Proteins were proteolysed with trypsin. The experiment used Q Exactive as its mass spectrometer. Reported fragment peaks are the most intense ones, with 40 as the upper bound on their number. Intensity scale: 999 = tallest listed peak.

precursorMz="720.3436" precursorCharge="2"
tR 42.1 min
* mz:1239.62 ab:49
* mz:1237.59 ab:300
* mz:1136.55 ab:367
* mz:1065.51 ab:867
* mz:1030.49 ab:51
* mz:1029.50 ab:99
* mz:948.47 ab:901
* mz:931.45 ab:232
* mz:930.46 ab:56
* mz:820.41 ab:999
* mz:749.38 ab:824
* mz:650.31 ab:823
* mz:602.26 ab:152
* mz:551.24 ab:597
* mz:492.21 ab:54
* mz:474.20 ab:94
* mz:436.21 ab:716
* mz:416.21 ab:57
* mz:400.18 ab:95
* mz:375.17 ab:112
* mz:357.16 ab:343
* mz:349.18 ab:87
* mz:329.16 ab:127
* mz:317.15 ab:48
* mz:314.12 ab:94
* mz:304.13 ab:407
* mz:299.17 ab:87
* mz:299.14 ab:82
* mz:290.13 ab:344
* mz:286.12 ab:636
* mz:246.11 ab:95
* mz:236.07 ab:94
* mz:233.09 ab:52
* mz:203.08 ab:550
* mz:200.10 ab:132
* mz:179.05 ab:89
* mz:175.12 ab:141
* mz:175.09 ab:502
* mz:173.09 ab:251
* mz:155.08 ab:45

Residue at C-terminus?
Residue: arginine (R).

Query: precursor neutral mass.
Evaluating 2 × (m/z − 1.00728) gives 1438.673 Da.

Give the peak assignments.
m/z 175.12: y1 +R
m/z 349.18: y3 +SS
m/z 436.21: y4 +S
m/z 551.24: y5 +D
m/z 650.31: y6 +V
m/z 749.38: y7 +V
m/z 820.41: y8 +A
m/z 948.47: y9 +Q
m/z 492.21: b5
m/z 930.46: y9-H2O
m/z 931.45: y9-NH3
m/z 155.08: b2-CH4SO
m/z 474.20: b5-H2O
m/z 602.26: b6-H2O
m/z 173.09: TA internal
m/z 200.10: QA internal
m/z 299.17: QAV internal

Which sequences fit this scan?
{"AM[Oxidation]TATQAVVDSSSR": 0.95}

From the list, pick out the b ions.
b5.

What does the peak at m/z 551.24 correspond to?
Ion y5 is the peak at m/z 551.24: the last 5 residues (DSSSR), charge 1+.

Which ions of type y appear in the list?
y1, y3, y4, y5, y6, y7, y8 and y9.

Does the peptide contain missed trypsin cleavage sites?
Missed cleavages: none.